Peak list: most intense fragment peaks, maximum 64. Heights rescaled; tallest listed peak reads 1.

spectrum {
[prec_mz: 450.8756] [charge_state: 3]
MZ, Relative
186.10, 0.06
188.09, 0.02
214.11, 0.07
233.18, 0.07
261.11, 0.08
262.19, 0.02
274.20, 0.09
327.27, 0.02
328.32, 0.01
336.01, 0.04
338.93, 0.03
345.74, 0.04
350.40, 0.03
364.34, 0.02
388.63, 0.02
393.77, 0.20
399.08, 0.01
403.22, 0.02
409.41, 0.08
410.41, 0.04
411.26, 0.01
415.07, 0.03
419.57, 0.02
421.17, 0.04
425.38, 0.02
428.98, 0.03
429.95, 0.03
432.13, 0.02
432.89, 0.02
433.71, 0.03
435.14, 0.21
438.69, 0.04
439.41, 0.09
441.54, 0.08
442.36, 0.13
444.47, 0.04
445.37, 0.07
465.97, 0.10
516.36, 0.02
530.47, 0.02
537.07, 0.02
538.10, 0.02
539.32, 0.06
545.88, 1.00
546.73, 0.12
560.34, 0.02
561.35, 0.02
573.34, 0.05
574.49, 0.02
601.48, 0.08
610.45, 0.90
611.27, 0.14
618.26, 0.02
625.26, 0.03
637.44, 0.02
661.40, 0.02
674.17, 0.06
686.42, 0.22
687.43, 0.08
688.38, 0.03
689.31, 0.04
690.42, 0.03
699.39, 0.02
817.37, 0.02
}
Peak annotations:
274.20 → y2 +VR
409.41 → y6²⁺
545.88 → y8²⁺ +C[Carbamidomethyl]L
610.45 → y9²⁺ +E
261.11 → b2 +ME
421.17 → b3 +C[Carbamidomethyl]
345.74 → b5²⁺ +LR
539.32 → b8²⁺ +EEE
233.18 → a2
465.97 → y7²⁺ or b7-H2O²⁺
Rank 1: MEC[Carbamidomethyl]LREEEVR
Reliability: 99%
Formula: C53H91N17O20S2
Calculated mass: 1349.6068 Da
Intensity explained: 49%
Backbone bonds with an ion: 6 of 9
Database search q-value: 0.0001
Neutral mass: 1349.605 Da
Order not fixed by the main ion series: V9-R10

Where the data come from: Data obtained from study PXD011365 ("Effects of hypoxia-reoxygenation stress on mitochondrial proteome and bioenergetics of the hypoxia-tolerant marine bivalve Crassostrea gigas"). The sample was taken from Magallana gigas. Sample details: material: gill mitochondria; extract: phosphoprotein-enriched mitochondrial proteins. Digestion was done with trypsin. Low-resolution MS/MS; allow 0.5 m/z on fragment masses.